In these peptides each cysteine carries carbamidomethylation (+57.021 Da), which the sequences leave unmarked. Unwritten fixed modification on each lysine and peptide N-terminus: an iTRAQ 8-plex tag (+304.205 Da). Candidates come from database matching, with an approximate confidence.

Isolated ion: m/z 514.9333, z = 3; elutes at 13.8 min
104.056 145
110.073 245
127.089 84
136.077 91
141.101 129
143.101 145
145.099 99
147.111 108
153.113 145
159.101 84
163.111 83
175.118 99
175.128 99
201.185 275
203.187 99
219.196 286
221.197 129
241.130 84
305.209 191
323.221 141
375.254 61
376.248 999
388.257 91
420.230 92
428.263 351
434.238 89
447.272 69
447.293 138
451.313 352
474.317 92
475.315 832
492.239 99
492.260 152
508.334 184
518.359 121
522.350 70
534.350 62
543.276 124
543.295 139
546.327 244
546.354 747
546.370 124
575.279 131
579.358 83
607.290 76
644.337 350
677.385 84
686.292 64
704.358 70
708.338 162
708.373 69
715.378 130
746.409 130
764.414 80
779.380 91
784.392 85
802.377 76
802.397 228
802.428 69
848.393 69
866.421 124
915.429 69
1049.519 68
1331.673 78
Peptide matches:
  AVAMSATDGLM[+15.9949]R (prob. 0.99)
Modified residues: oxidation on M11 | Molecular formula: C56[13C]7H111N18[15N]O21S2 | Theoretical neutral mass: 1541.7849 Da | Mass error: -4.4 ppm | Cleavages seen: 9 of 11 | Observed mass: 1541.778 Da | Order not shown by the fragments: G9-M11
Labelled peaks:
175.12,y1+
305.21,whole tag
376.25,b1+
428.26,y4-CH4SO+
475.32,b2+
492.26,y4+
518.36,a3+
546.35,b3+
575.28,y11-H2O++
607.29,y5+
644.34,y6-CH4SO+
677.39,b4+
708.34,y6+
746.41,b5-H2O+
764.41,b5+
779.38,y7+
848.39,y8-H2O+

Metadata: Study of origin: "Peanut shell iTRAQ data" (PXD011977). Sample source (organism): Arachis hypogaea. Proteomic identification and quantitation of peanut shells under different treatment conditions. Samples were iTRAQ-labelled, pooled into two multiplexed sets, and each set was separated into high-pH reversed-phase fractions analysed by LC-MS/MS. The peptides result from digestion with trypsin. Which instrument? TripleTOF 5600.